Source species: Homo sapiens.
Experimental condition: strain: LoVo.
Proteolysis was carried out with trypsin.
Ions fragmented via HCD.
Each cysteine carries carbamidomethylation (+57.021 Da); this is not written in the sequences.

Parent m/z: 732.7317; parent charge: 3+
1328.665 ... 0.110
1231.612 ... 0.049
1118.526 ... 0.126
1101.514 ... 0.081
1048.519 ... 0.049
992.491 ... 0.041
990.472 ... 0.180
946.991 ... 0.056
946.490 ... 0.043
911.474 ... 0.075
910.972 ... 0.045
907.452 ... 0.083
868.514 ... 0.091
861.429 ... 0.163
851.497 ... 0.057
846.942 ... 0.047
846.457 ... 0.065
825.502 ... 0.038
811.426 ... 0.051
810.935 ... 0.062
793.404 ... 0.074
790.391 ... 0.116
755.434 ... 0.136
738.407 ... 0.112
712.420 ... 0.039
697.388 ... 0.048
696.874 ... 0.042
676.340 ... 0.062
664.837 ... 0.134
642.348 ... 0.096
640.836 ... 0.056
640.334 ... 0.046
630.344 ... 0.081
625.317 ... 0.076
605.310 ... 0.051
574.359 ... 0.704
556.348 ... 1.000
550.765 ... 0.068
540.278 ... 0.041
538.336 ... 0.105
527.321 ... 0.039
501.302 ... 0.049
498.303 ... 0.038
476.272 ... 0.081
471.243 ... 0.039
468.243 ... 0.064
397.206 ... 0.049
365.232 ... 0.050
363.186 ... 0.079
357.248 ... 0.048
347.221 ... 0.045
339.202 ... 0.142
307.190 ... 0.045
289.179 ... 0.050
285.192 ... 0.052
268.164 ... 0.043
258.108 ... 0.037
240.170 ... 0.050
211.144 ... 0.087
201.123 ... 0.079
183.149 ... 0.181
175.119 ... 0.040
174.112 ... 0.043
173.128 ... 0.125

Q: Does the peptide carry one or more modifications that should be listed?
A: Yes. Modification entry: carbamylation on the N-terminus.

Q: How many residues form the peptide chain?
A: A total of 19 residues.

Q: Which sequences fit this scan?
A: (carb)-KLELDILPLQEANAELSEK, probability 99%

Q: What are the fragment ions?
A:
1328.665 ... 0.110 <y12>
1231.612 ... 0.049 <y11>
1118.526 ... 0.126 <y10>
1101.514 ... 0.081 <y10-NH3>
1048.519 ... 0.049 <?>
992.491 ... 0.041 <?>
990.472 ... 0.180 <y9>
946.991 ... 0.056 <?>
946.490 ... 0.043 <?>
911.474 ... 0.075 <?>
910.972 ... 0.045 <?>
907.452 ... 0.083 <?>
868.514 ... 0.091 <b7>
861.429 ... 0.163 <y8>
851.497 ... 0.057 <b7-NH3>
846.942 ... 0.047 <?>
846.457 ... 0.065 <?>
825.502 ... 0.038 <?>
811.426 ... 0.051 <?>
810.935 ... 0.062 <?>
793.404 ... 0.074 <?>
790.391 ... 0.116 <y7>
755.434 ... 0.136 <b6>
738.407 ... 0.112 <b6-NH3>
712.420 ... 0.039 <?>
697.388 ... 0.048 <?>
696.874 ... 0.042 <?>
676.340 ... 0.062 <y6>
664.837 ... 0.134 <y12(2+)>
642.348 ... 0.096 <b5>
640.836 ... 0.056 <?>
640.334 ... 0.046 <?>
630.344 ... 0.081 <?>
625.317 ... 0.076 <b5-NH3>
605.310 ... 0.051 <y5>
574.359 ... 0.704 <?>
556.348 ... 1.000 <?>
550.765 ... 0.068 <y10-H2O(2+)>
540.278 ... 0.041 <?>
538.336 ... 0.105 <?>
527.321 ... 0.039 <b4>
501.302 ... 0.049 <?>
498.303 ... 0.038 <?>
476.272 ... 0.081 <y4>
471.243 ... 0.039 <int(LELD)>
468.243 ... 0.064 <int(PLQE)>
397.206 ... 0.049 <b3-NH3>
365.232 ... 0.050 <?>
363.186 ... 0.079 <y3>
357.248 ... 0.048 <?>
347.221 ... 0.045 <?>
339.202 ... 0.142 <int(PLQ)>
307.190 ... 0.045 <?>
289.179 ... 0.050 <?>
285.192 ... 0.052 <b2>
268.164 ... 0.043 <b2-NH3>
258.108 ... 0.037 <?>
240.170 ... 0.050 <?>
211.144 ... 0.087 <?>
201.123 ... 0.079 <?>
183.149 ... 0.181 <?>
175.119 ... 0.040 <?>
174.112 ... 0.043 <?>
173.128 ... 0.125 <?>

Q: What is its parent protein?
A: Nucleoprotein TPR (TPR, P12270), residues 1299 to 1317.

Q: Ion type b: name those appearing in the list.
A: b2, b4, b5, b6 and b7.